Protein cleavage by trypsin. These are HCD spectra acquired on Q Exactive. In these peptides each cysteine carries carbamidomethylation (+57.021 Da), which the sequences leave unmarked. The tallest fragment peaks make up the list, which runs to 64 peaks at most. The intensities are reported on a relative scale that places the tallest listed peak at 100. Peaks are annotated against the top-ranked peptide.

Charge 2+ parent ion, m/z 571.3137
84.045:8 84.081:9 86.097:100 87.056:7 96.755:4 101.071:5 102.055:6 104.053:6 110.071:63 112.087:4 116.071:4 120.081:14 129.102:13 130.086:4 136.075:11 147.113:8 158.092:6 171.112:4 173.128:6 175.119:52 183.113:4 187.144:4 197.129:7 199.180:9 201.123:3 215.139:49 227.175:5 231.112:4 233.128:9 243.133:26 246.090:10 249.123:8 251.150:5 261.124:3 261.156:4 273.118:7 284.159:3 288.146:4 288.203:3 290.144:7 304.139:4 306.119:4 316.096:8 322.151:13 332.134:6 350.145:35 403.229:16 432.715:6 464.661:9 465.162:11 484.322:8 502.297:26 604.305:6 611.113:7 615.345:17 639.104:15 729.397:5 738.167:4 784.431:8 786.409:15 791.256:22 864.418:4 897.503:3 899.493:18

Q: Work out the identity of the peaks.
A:
- imm E-H2O, 84.045
- imm L/I, 86.097
- imm N, 87.056
- imm E, 102.055
- imm R-NH3, 112.087
- y1-NH3, 158.092
- y1, 175.119
- a2, 215.139
- b2, 243.133
- y5, 615.345
- y7, 786.409
- y8, 899.493

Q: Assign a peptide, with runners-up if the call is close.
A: IELGNPELTR
Confidence: almost certain, 99%

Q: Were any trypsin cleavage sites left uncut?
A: No, none.

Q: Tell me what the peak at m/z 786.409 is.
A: Identity of m/z 786.409: y7 - the last 7 residues (GNPELTR), charge 1+.